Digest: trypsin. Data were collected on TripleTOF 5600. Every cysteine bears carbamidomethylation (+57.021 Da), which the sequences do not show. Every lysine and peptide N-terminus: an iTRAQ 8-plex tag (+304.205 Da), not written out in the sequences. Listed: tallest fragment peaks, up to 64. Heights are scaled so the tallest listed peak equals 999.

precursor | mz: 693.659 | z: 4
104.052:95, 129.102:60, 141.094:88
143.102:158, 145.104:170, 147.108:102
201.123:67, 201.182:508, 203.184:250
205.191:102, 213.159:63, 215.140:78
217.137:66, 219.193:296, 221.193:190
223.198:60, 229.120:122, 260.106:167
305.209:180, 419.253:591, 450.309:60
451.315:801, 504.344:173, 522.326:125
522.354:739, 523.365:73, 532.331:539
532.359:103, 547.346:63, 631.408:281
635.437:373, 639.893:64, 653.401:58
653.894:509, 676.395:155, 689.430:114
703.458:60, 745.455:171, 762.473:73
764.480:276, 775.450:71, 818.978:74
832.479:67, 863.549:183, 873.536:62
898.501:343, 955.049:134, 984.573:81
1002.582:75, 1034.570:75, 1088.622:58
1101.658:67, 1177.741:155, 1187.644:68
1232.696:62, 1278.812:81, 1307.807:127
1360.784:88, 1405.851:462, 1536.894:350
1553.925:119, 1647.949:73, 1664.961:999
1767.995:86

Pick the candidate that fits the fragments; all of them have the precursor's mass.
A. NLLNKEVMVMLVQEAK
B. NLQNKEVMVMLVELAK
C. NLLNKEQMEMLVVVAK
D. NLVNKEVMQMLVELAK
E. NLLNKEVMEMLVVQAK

Answer: D

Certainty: 99%
Peak annotations:
  104.05 M immonium
  201.12 internal-EV-CO
  213.16 internal-LV
  229.12 internal-EV
  260.11 internal-MQ
  305.21 cleaved tag
  419.25 b1+
  451.32 y1+
  504.34 a2+
  522.35 y2+
  532.33 b2+
  547.35 internal-NK
  631.41 b3+
  635.44 y3+
  653.89 b6++
  676.40 y12+++
  745.46 b4+
  764.48 y4+
  863.55 y5+
  898.50 b10++
  955.05 b11++
  1177.74 b5+
  1405.85 b7+
  1536.89 b8+
  1647.95 b9-NH3+
  1664.96 b9+